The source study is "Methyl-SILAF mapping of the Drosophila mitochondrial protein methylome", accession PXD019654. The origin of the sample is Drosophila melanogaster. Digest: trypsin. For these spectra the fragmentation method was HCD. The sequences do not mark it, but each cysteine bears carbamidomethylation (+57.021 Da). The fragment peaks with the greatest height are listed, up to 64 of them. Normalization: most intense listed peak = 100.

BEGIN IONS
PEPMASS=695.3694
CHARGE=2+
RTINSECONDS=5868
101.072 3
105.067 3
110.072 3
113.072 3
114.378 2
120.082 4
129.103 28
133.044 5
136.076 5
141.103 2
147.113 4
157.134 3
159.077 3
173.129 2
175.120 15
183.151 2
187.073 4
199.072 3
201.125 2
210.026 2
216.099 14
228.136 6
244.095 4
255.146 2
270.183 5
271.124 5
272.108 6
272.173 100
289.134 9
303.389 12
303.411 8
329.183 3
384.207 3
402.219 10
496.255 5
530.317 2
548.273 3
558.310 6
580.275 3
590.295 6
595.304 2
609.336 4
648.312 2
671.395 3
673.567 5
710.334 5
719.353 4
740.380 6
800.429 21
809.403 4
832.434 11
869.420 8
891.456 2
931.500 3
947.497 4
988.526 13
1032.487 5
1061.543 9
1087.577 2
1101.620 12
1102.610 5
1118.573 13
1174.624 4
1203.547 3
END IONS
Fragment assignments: 175.120 -> y1 +R | 272.173 -> y2 +P | 648.312 -> y5 +NFD | 719.353 -> y6 +A | 832.434 -> y7 +I | 931.500 -> y8 +V | 988.526 -> y9 +G | 1101.620 -> y10 +L | 289.134 -> b2 +CK | 402.219 -> b3 +L | 558.310 -> b5 +GV | 671.395 -> b6 +I | 1118.573 -> b10 | 255.146 -> y2-NH3 | 271.124 -> b2-H2O | 272.108 -> b2-NH3 | 384.207 -> b3-H2O | 133.044 -> a1 | 530.317 -> a5 | 270.183 -> int. LGV | 120.082 -> Imm-F
Top candidate: CKLGVIANFDPR [0.99]
Modified residues: only the fixed ones
Monoisotopic mass: 1388.7235 Da
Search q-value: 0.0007
Precursor neutral mass: 1388.724 Da
Stretches of unproven order: C1-K2, N8-D10